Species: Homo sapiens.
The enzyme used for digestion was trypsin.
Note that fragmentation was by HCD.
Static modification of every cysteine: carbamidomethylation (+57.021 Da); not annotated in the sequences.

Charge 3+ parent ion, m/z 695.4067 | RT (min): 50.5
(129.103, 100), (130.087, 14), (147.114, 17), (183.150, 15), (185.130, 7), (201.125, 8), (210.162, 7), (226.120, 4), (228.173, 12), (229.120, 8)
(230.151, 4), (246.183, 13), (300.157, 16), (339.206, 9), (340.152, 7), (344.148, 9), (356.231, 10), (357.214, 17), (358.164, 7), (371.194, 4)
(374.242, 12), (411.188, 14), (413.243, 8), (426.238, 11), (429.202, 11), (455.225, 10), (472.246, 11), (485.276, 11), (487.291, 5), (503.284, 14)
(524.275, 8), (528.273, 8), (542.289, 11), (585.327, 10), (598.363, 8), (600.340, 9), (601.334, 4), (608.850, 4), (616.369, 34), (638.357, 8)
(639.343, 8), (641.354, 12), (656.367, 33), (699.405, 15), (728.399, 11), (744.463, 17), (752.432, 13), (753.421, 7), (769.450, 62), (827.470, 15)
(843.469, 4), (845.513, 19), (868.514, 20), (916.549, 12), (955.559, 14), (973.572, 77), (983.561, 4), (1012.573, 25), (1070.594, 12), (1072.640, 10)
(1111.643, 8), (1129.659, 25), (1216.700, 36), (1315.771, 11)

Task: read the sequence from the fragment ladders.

The precursor, m/z 695.4067 with charge state 3+, has neutral mass 2083.198 Da.

Reading from the C-terminal end, the y series starts at water plus a proton (19.018):
y1 147.114: +128.096 = K
y2 246.183: +99.069 = V
y3 374.242: +128.059 = Q
y4 503.284: +129.042 = E
y5 616.369: +113.085 = L/I
y6 744.463: +128.094 = K
y7 845.513: +101.050 = T
y8 916.549: +71.036 = A
y9 973.572: +57.023 = G
y10 1072.640: +99.068 = V
y11 1129.659: +57.019 = G
y12 1216.700: +87.041 = S
y13 1315.771: +99.071 = V
Difference between MH+ and the last y ion: 768.43 = residues not identified by this step

The b-ion series, read from the N-terminus, with a start of 1.007 (one proton):
b2 228.173: +227.166 = a mass that would fit K + V
b3 357.214: +129.041 = E
b4 472.246: +115.032 = D
b5 585.327: +113.081 = L/I
b6 656.367: +71.040 = A
b7 769.450: +113.083 = L/I
b8 868.514: +99.064 = V
b9 955.559: +87.045 = S
b10 1012.573: +57.014 = G
b11 1111.643: +99.070 = V

Together the steps give (227.166 Da)EDLALVSGVGATKLEQVK, with each open stretch written as its mass. Leu and Ile weigh the same, so both are written L.

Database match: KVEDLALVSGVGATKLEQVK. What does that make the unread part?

- KV: calculated 227.163, observed 227.166
Its calculated mass is 2083.189 Da, and the precursor gives 2083.198.

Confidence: confident, 99%
Labelled peaks: 147.114 (y1); 246.183 (y2); 374.242 (y3); 503.284 (y4); 616.369 (y5); 744.463 (y6); 845.513 (y7); 916.549 (y8); 973.572 (y9); 487.291 (y9 2+); 1072.640 (y10); 1129.659 (y11); 1216.700 (y12); 608.850 (y12 2+); 1315.771 (y13); 228.173 (b2); 357.214 (b3); 472.246 (b4); 585.327 (b5); 656.367 (b6); 769.450 (b7); 868.514 (b8); 955.559 (b9); 1012.573 (b10); 1111.643 (b11); 129.103 (y1-H2O); 130.087 (y1-NH3); 356.231 (y3-H2O); 485.276 (y4-H2O); 598.363 (y5-H2O); 600.340 (y12-NH3 2+); 210.162 (b2-H2O); 339.206 (b3-H2O); 638.357 (b6-H2O); 639.343 (b6-NH3); 752.432 (b7-NH3); 185.130 (int(LA)); 201.125 (int(VE-CO)); 229.120 (int(VE)); 230.151 (int(TK)); 300.157 (int(DLA)); 340.152 (int(EDL-H2O)); 344.148 (int(VED)); 358.164 (int(EDL)); 371.194 (int(LEQ)); 413.243 (int(DLAL)); 429.202 (int(EDLA))